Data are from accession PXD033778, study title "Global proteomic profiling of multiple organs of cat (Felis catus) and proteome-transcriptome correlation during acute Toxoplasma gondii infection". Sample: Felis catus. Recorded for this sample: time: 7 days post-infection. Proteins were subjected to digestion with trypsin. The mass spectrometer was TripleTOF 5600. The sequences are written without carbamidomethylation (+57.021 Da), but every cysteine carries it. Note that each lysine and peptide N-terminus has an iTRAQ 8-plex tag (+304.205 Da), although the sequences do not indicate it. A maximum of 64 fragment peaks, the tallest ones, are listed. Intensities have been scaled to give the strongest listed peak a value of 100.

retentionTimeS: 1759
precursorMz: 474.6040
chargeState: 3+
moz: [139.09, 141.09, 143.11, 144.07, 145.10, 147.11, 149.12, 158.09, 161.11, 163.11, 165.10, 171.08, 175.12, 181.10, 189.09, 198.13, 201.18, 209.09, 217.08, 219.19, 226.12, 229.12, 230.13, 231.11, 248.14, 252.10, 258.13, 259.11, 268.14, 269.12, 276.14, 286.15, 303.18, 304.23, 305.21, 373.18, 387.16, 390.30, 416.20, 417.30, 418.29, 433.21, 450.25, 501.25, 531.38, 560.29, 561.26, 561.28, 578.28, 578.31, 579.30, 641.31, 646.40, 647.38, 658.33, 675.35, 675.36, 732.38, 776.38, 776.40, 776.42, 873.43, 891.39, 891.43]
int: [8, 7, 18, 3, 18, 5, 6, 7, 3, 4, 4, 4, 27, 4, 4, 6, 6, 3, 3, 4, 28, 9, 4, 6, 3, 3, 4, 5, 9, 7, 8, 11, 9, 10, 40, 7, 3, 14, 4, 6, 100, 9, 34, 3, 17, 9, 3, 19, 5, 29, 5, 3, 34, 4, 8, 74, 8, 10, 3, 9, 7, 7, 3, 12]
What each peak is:
- 175.12: y1
- 303.18: y2
- 450.25: y3
- 578.31: y4
- 675.36: y5
- 776.40: y6
- 891.43: y7
- 418.29: b1
- 531.38: b2
- 646.40: b3
- 158.09: y1-NH3
- 286.15: y2-NH3
- 433.21: y3-NH3
- 560.29: y4-H2O
- 561.28: y4-NH3
- 658.33: y5-NH3
- 873.43: y7-H2O
- 390.30: a1
- 198.13: int. PQ-CO
- 226.12: int. PQ
- 229.12: int. ID
- 248.14: int. QF-CO
- 276.14: int. QF
- 305.21: whole tag
Proposed sequence: IIDTPQFQR (prob. 99%)
Elemental formula: C57[13C]7H104N17[15N]O18; Calculated monoisotopic mass: 1420.7981 Da; Precursor mass error: -5.6 ppm; Share of listed intensity explained: 61%; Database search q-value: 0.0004; Protein match: Deoxynucleoside triphosphate triphosphohydrolase SAMHD1 (SAMHD1, A0ABI8AJ15); Location: 135-143; Protein's organism: Felis catus; Order taken from the database: none